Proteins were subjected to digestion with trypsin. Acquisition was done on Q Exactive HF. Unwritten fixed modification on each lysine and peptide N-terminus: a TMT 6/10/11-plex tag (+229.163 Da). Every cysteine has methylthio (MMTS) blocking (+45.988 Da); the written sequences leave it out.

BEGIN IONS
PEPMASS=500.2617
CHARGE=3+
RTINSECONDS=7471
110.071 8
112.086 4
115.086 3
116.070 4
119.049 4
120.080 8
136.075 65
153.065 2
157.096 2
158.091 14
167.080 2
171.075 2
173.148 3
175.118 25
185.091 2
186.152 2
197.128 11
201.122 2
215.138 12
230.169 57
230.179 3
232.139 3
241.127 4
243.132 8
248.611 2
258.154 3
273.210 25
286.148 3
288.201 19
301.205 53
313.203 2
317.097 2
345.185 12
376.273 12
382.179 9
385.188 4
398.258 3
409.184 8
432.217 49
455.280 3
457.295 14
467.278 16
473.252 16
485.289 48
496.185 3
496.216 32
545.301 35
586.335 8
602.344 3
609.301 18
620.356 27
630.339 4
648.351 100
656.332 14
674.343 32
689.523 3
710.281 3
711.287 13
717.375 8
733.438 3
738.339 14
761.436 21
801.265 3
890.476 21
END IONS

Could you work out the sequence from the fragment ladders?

A neutral mass of 1497.763 Da follows from the precursor at m/z 500.2617 with charge 3+.

y ladder as read from the C-terminus, with water plus a proton (19.018) as the base:
y1 175.118: +156.100 = R
y3 409.184: +234.066 = a mass that would fit M(+15.99) + S
y4 496.216: +87.032 = S
y5 609.301: +113.085 = L/I
y6 738.339: +129.038 = E
Interval from the last y ion to the full peptide (MH+): 760.43 = a stretch of undetermined residues

b series, reading in from the N-terminus, initial value a proton (1.007):
b1 301.205: +300.198 = A with the terminal +229.16
b2 398.258: +97.053 = P
b3 485.289: +87.031 = S
b4 648.351: +163.062 = Y
b5 761.436: +113.085 = L/I
b6 890.476: +129.040 = E

So far the sequence reads APSYLELS[234.066 Da]R, with masses in place of the unread parts. Any L could be I.

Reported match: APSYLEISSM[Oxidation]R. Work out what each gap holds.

234.066 Da is SM[Oxidation], whose residues add up to 234.067.
The whole peptide comes to 1497.770 Da, against 1497.763 measured.

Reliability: firm
Matched peaks: {"y_1": 175.118, "y_3": 409.184, "y_4": 496.216, "y_4++": 248.611, "y_5": 609.301, "y_6": 738.339, "b_1": 301.205, "b_2": 398.258, "b_3": 485.289, "b_4": 648.351, "b_5": 761.436, "b_6": 890.476, "y_1-NH3": 158.091, "y_2-CH4SO": 258.154, "y_2-NH3++": 153.065, "y_3-CH4SO": 345.185, "y_4-CH4SO": 432.217, "y_5-CH4SO": 545.301, "y_6-CH4SO": 674.343, "b_3-H2O": 467.278, "b_4-H2O": 630.339, "a_1": 273.210, "a_3": 457.295, "a_4": 620.356, "a_5": 733.438, "int PS-CO": 157.096, "int PS-H2O": 167.080, "int PS": 185.091, "int IS": 201.122, "int LE-CO": 215.138, "int LE": 243.132, "Imm-R-NH3": 112.086, "Imm-Y": 136.075, "whole tag": 230.169}